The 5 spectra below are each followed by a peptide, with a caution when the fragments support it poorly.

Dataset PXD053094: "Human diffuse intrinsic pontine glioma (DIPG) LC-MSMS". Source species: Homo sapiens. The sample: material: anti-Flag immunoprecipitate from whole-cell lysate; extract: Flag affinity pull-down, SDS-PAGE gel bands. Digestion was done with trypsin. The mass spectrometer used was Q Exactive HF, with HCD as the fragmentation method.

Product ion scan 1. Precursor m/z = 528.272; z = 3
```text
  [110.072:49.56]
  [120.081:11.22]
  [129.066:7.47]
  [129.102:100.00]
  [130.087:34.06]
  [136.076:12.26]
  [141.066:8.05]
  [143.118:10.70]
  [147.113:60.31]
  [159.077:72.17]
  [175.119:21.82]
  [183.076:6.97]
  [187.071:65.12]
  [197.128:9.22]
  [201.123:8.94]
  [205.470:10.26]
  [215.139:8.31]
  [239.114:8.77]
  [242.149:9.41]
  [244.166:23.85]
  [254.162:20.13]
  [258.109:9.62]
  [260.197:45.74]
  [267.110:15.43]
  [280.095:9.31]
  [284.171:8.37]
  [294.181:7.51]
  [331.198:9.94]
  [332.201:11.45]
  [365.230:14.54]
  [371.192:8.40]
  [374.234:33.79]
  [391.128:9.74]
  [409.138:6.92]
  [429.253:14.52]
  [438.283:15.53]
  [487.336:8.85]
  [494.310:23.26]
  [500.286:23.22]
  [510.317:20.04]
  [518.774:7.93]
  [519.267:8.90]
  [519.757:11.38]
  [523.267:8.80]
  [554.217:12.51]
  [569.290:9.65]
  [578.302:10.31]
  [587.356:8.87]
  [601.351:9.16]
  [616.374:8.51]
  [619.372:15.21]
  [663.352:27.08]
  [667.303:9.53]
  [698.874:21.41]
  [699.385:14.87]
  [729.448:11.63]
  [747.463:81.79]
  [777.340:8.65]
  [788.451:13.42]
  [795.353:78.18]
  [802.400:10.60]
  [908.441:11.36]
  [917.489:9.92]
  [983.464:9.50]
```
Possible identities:
  DAAGLEC[Trioxidation]KPRPLHK [fairly high]
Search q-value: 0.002
From protein: Serrate RNA effector molecule homolog (SRRT, Q9BXP5)
Protein's organism: Homo sapiens
Marked peaks:
```text
  [110.072:49.56] [H immonium]
  [120.081:11.22] [n/a]
  [129.066:7.47] [internal AG]
  [129.102:100.00] [y1-H2O]
  [130.087:34.06] [y1-NH3]
  [136.076:12.26] [n/a]
  [141.066:8.05] [n/a]
  [143.118:10.70] [n/a]
  [147.113:60.31] [y1]
  [159.077:72.17] [a2]
  [175.119:21.82] [n/a]
  [183.076:6.97] [n/a]
  [187.071:65.12] [b2]
  [197.128:9.22] [n/a]
  [201.123:8.94] [n/a]
  [205.470:10.26] [n/a]
  [215.139:8.31] [n/a]
  [239.114:8.77] [n/a]
  [242.149:9.41] [internal AGL]
  [244.166:23.85] [n/a]
  [254.162:20.13] [internal PR]
  [258.109:9.62] [b3]
  [260.197:45.74] [n/a]
  [267.110:15.43] [n/a]
  [280.095:9.31] [internal C[Trioxidation]K]
  [284.171:8.37] [y2]
  [294.181:7.51] [n/a]
  [331.198:9.94] [n/a]
  [332.201:11.45] [n/a]
  [365.230:14.54] [n/a]
  [371.192:8.40] [internal AGLE]
  [374.234:33.79] [y6²⁺]
  [391.128:9.74] [internal EC[Trioxidation]K-H2O]
  [409.138:6.92] [internal EC[Trioxidation]K]
  [429.253:14.52] [n/a]
  [438.283:15.53] [y7²⁺]
  [487.336:8.85] [n/a]
  [494.310:23.26] [y4]
  [500.286:23.22] [n/a]
  [510.317:20.04] [n/a]
  [518.774:7.93] [n/a]
  [519.267:8.90] [n/a]
  [519.757:11.38] [n/a]
  [523.267:8.80] [n/a]
  [554.217:12.51] [n/a]
  [569.290:9.65] [y9-H2O²⁺]
  [578.302:10.31] [y9²⁺]
  [587.356:8.87] [n/a]
  [601.351:9.16] [n/a]
  [616.374:8.51] [n/a]
  [619.372:15.21] [n/a]
  [663.352:27.08] [y11²⁺]
  [667.303:9.53] [n/a]
  [698.874:21.41] [y12²⁺]
  [699.385:14.87] [n/a]
  [729.448:11.63] [n/a]
  [747.463:81.79] [y6]
  [777.340:8.65] [n/a]
  [788.451:13.42] [n/a]
  [795.353:78.18] [n/a]
  [802.400:10.60] [n/a]
  [908.441:11.36] [n/a]
  [917.489:9.92] [n/a]
  [983.464:9.50] [n/a]
```

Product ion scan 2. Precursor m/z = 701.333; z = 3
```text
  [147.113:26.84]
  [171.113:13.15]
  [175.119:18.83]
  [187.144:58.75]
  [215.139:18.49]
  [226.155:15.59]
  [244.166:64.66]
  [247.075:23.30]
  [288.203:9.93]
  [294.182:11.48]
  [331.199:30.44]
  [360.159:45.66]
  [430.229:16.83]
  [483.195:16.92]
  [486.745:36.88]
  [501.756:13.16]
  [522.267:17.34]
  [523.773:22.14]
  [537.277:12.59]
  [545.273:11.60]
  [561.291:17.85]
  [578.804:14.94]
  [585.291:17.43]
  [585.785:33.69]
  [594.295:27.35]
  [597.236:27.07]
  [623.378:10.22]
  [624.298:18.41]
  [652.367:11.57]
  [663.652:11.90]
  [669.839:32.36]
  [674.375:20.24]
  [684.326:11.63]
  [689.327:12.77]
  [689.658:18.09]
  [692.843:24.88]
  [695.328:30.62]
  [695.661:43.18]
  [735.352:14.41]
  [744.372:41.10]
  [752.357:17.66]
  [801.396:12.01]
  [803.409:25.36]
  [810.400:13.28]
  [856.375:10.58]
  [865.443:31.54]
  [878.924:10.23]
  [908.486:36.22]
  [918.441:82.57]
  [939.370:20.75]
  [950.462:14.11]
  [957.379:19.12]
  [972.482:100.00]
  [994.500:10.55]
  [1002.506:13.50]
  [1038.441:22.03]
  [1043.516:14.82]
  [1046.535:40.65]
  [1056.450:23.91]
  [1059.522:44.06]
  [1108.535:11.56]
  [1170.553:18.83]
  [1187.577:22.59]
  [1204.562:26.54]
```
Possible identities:
  GGSGSHNW[Oxidation]GTVKDELTESPK [medium]
Marked peaks:
```text
  [147.113:26.84] [y1]
  [171.113:13.15] [n/a]
  [175.119:18.83] [n/a]
  [187.144:58.75] [n/a]
  [215.139:18.49] [n/a]
  [226.155:15.59] [y2-H2O]
  [244.166:64.66] [y2]
  [247.075:23.30] [n/a]
  [288.203:9.93] [n/a]
  [294.182:11.48] [n/a]
  [331.199:30.44] [y3]
  [360.159:45.66] [n/a]
  [430.229:16.83] [n/a]
  [483.195:16.92] [b6]
  [486.745:36.88] [n/a]
  [501.756:13.16] [n/a]
  [522.267:17.34] [n/a]
  [523.773:22.14] [y9²⁺]
  [537.277:12.59] [n/a]
  [545.273:11.60] [n/a]
  [561.291:17.85] [y5]
  [578.804:14.94] [n/a]
  [585.291:17.43] [n/a]
  [585.785:33.69] [n/a]
  [594.295:27.35] [n/a]
  [597.236:27.07] [b7]
  [623.378:10.22] [n/a]
  [624.298:18.41] [n/a]
  [652.367:11.57] [n/a]
  [663.652:11.90] [n/a]
  [669.839:32.36] [n/a]
  [674.375:20.24] [y6]
  [684.326:11.63] [n/a]
  [689.327:12.77] [n/a]
  [689.658:18.09] [n/a]
  [692.843:24.88] [n/a]
  [695.328:30.62] [prec-H2O³⁺]
  [695.661:43.18] [prec-NH3³⁺]
  [735.352:14.41] [n/a]
  [744.372:41.10] [y13-H2O²⁺]
  [752.357:17.66] [n/a]
  [801.396:12.01] [y14-H2O²⁺]
  [803.409:25.36] [y7]
  [810.400:13.28] [y14²⁺]
  [856.375:10.58] [n/a]
  [865.443:31.54] [n/a]
  [878.924:10.23] [y15²⁺]
  [908.486:36.22] [n/a]
  [918.441:82.57] [y8]
  [939.370:20.75] [b10-H2O]
  [950.462:14.11] [n/a]
  [957.379:19.12] [b10]
  [972.482:100.00] [n/a]
  [994.500:10.55] [n/a]
  [1002.506:13.50] [n/a]
  [1038.441:22.03] [b11-H2O]
  [1043.516:14.82] [n/a]
  [1046.535:40.65] [y9]
  [1056.450:23.91] [b11]
  [1059.522:44.06] [n/a]
  [1108.535:11.56] [n/a]
  [1170.553:18.83] [n/a]
  [1187.577:22.59] [n/a]
  [1204.562:26.54] [n/a]
```

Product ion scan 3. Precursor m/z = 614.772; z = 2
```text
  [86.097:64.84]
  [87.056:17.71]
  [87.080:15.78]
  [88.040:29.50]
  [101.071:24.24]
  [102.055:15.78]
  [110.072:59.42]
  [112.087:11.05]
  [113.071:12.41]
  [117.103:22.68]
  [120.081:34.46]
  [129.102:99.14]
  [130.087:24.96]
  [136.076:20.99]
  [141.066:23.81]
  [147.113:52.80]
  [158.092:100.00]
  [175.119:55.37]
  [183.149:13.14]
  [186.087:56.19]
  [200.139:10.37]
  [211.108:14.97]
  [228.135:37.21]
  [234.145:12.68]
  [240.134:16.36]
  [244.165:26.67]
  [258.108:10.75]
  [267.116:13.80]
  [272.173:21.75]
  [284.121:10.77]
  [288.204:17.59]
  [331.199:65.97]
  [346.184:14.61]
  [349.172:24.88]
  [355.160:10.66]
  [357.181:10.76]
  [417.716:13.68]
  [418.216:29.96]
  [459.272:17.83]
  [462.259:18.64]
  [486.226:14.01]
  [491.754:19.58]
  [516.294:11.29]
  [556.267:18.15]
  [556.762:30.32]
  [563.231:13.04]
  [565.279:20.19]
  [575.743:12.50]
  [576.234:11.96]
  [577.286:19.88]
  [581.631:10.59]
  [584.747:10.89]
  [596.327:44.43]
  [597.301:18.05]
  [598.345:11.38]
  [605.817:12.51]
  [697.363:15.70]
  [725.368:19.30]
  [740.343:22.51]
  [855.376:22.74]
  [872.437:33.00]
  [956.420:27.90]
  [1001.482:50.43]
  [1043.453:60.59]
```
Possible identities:
  NASTDYDLSDK [high]
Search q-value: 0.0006
From protein: Large ribosomal subunit protein uL3 (RPL3, P39023)
Protein's organism: Homo sapiens
Peptide ends: one end was not made by the enzyme
Marked peaks:
```text
  [86.097:64.84] [L/I immonium]
  [87.056:17.71] [a1]
  [87.080:15.78] [n/a]
  [88.040:29.50] [D immonium]
  [101.071:24.24] [n/a]
  [102.055:15.78] [n/a]
  [110.072:59.42] [n/a]
  [112.087:11.05] [n/a]
  [113.071:12.41] [n/a]
  [117.103:22.68] [n/a]
  [120.081:34.46] [n/a]
  [129.102:99.14] [y1-H2O]
  [130.087:24.96] [y1-NH3]
  [136.076:20.99] [Y immonium]
  [141.066:23.81] [n/a]
  [147.113:52.80] [y1]
  [158.092:100.00] [a2]
  [175.119:55.37] [n/a]
  [183.149:13.14] [n/a]
  [186.087:56.19] [b2]
  [200.139:10.37] [n/a]
  [211.108:14.97] [n/a]
  [228.135:37.21] [n/a]
  [234.145:12.68] [n/a]
  [240.134:16.36] [n/a]
  [244.165:26.67] [n/a]
  [258.108:10.75] [n/a]
  [267.116:13.80] [n/a]
  [272.173:21.75] [n/a]
  [284.121:10.77] [n/a]
  [288.204:17.59] [n/a]
  [331.199:65.97] [n/a]
  [346.184:14.61] [n/a]
  [349.172:24.88] [y3]
  [355.160:10.66] [n/a]
  [357.181:10.76] [n/a]
  [417.716:13.68] [n/a]
  [418.216:29.96] [n/a]
  [459.272:17.83] [n/a]
  [462.259:18.64] [y4]
  [486.226:14.01] [n/a]
  [491.754:19.58] [n/a]
  [516.294:11.29] [n/a]
  [556.267:18.15] [n/a]
  [556.762:30.32] [n/a]
  [563.231:13.04] [n/a]
  [565.279:20.19] [n/a]
  [575.743:12.50] [n/a]
  [576.234:11.96] [n/a]
  [577.286:19.88] [y5]
  [581.631:10.59] [n/a]
  [584.747:10.89] [n/a]
  [596.327:44.43] [n/a]
  [597.301:18.05] [n/a]
  [598.345:11.38] [n/a]
  [605.817:12.51] [n/a]
  [697.363:15.70] [n/a]
  [725.368:19.30] [n/a]
  [740.343:22.51] [y6]
  [855.376:22.74] [y7]
  [872.437:33.00] [n/a]
  [956.420:27.90] [y8]
  [1001.482:50.43] [n/a]
  [1043.453:60.59] [y9]
```

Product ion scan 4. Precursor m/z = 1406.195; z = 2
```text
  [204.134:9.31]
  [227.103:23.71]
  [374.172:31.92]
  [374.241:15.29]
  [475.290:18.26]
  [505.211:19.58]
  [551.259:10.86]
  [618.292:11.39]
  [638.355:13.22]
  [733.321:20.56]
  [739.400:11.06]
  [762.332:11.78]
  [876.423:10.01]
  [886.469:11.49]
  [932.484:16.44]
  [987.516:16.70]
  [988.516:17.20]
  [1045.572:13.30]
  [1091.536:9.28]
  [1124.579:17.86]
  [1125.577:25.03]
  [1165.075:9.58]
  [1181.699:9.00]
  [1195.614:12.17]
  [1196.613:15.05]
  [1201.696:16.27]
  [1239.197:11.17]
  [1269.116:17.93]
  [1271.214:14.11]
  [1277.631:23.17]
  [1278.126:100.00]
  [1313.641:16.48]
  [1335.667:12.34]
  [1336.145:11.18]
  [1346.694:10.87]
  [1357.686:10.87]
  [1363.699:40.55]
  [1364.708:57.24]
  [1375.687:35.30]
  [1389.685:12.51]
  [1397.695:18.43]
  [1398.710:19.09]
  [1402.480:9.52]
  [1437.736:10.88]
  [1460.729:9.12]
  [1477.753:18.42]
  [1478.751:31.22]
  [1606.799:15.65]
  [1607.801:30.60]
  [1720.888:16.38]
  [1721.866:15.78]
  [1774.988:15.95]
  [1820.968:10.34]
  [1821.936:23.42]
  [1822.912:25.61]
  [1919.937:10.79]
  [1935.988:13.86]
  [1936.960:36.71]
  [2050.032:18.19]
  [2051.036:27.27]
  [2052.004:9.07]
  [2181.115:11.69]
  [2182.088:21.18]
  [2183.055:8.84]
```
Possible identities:
  WAPEFMIDTLEN[Deamidated]PAAHTFTYTGLGK [low]
  WAPEFMIDTLENPAAHTFTYTGLGK as its M+1 isotope [very low]
From protein: Mediator of RNA polymerase II transcription subunit 12 (MED12, Q93074)
Protein's organism: Homo sapiens
Marked peaks (best match):
```text
  [204.134:9.31] [y2]
  [227.103:23.71] [n/a]
  [374.172:31.92] [internal PEF]
  [374.241:15.29] [y4]
  [475.290:18.26] [y5]
  [505.211:19.58] [internal PEFM]
  [551.259:10.86] [n/a]
  [618.292:11.39] [n/a]
  [638.355:13.22] [y6]
  [733.321:20.56] [n/a]
  [739.400:11.06] [y7]
  [762.332:11.78] [b6]
  [876.423:10.01] [n/a]
  [886.469:11.49] [y8]
  [932.484:16.44] [n/a]
  [987.516:16.70] [y9]
  [988.516:17.20] [y9 isotope]
  [1045.572:13.30] [n/a]
  [1091.536:9.28] [n/a]
  [1124.579:17.86] [y10]
  [1125.577:25.03] [n/a]
  [1165.075:9.58] [n/a]
  [1181.699:9.00] [n/a]
  [1195.614:12.17] [y11]
  [1196.613:15.05] [y11 isotope]
  [1201.696:16.27] [n/a]
  [1239.197:11.17] [n/a]
  [1269.116:17.93] [y23-NH3²⁺]
  [1271.214:14.11] [n/a]
  [1277.631:23.17] [y23²⁺]
  [1278.126:100.00] [n/a]
  [1313.641:16.48] [n/a]
  [1335.667:12.34] [n/a]
  [1336.145:11.18] [n/a]
  [1346.694:10.87] [y13-NH3]
  [1357.686:10.87] [n/a]
  [1363.699:40.55] [y13]
  [1364.708:57.24] [y13 isotope]
  [1375.687:35.30] [n/a]
  [1389.685:12.51] [n/a]
  [1397.695:18.43] [n/a]
  [1398.710:19.09] [n/a]
  [1402.480:9.52] [n/a]
  [1437.736:10.88] [n/a]
  [1460.729:9.12] [y14-H2O]
  [1477.753:18.42] [n/a]
  [1478.751:31.22] [y14]
  [1606.799:15.65] [n/a]
  [1607.801:30.60] [y15]
  [1720.888:16.38] [y16]
  [1721.866:15.78] [n/a]
  [1774.988:15.95] [n/a]
  [1820.968:10.34] [n/a]
  [1821.936:23.42] [y17]
  [1822.912:25.61] [n/a]
  [1919.937:10.79] [y18-NH3]
  [1935.988:13.86] [n/a]
  [1936.960:36.71] [y18]
  [2050.032:18.19] [y19]
  [2051.036:27.27] [y19 isotope]
  [2052.004:9.07] [n/a]
  [2181.115:11.69] [n/a]
  [2182.088:21.18] [n/a]
  [2183.055:8.84] [n/a]
```

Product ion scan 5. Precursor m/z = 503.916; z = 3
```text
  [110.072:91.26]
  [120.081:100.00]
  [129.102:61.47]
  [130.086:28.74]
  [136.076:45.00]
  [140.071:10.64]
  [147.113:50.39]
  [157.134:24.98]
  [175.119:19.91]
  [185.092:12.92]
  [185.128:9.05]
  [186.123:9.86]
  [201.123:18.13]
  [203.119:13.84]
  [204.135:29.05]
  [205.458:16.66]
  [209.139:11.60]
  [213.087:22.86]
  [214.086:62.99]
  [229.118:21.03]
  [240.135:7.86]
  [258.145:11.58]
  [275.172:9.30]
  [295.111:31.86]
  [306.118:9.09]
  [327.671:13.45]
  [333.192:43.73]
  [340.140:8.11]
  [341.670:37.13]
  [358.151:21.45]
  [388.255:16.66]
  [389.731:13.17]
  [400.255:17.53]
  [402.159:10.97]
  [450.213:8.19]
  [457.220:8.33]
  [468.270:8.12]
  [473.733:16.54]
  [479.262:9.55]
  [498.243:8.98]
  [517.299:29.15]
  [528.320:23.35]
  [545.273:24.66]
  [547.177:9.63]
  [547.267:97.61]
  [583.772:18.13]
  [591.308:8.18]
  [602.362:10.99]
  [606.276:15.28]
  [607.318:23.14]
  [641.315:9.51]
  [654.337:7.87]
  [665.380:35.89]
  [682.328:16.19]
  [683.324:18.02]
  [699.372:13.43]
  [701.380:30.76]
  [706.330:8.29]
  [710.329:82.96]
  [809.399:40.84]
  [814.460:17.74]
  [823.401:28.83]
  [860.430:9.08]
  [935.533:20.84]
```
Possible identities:
  QTLGYHVYPTC[Propionamide]R as its M+1 isotope [high]
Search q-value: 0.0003
From protein: Nardilysin (NRDC, O43847)
Protein's organism: Homo sapiens
Marked peaks:
```text
  [110.072:91.26] [H immonium]
  [120.081:100.00] [n/a]
  [129.102:61.47] [n/a]
  [130.086:28.74] [n/a]
  [136.076:45.00] [Y immonium]
  [140.071:10.64] [n/a]
  [147.113:50.39] [n/a]
  [157.134:24.98] [n/a]
  [175.119:19.91] [y1]
  [185.092:12.92] [n/a]
  [185.128:9.05] [n/a]
  [186.123:9.86] [n/a]
  [201.123:18.13] [n/a]
  [203.119:13.84] [n/a]
  [204.135:29.05] [n/a]
  [205.458:16.66] [n/a]
  [209.139:11.60] [n/a]
  [213.087:22.86] [b2-NH3]
  [214.086:62.99] [n/a]
  [229.118:21.03] [n/a]
  [240.135:7.86] [n/a]
  [258.145:11.58] [n/a]
  [275.172:9.30] [n/a]
  [295.111:31.86] [n/a]
  [306.118:9.09] [n/a]
  [327.671:13.45] [n/a]
  [333.192:43.73] [n/a]
  [340.140:8.11] [n/a]
  [341.670:37.13] [b6-H2O²⁺]
  [358.151:21.45] [internal GYH]
  [388.255:16.66] [n/a]
  [389.731:13.17] [n/a]
  [400.255:17.53] [n/a]
  [402.159:10.97] [n/a]
  [450.213:8.19] [y3]
  [457.220:8.33] [internal GYHV]
  [468.270:8.12] [n/a]
  [473.733:16.54] [y7²⁺]
  [479.262:9.55] [n/a]
  [498.243:8.98] [n/a]
  [517.299:29.15] [n/a]
  [528.320:23.35] [n/a]
  [545.273:24.66] [b5-H2O]
  [547.177:9.63] [n/a]
  [547.267:97.61] [y4]
  [583.772:18.13] [y9²⁺]
  [591.308:8.18] [n/a]
  [602.362:10.99] [n/a]
  [606.276:15.28] [n/a]
  [607.318:23.14] [n/a]
  [641.315:9.51] [n/a]
  [654.337:7.87] [n/a]
  [665.380:35.89] [n/a]
  [682.328:16.19] [b6-H2O]
  [683.324:18.02] [n/a]
  [699.372:13.43] [n/a]
  [701.380:30.76] [n/a]
  [706.330:8.29] [n/a]
  [710.329:82.96] [y5]
  [809.399:40.84] [y6]
  [814.460:17.74] [n/a]
  [823.401:28.83] [n/a]
  [860.430:9.08] [n/a]
  [935.533:20.84] [n/a]
```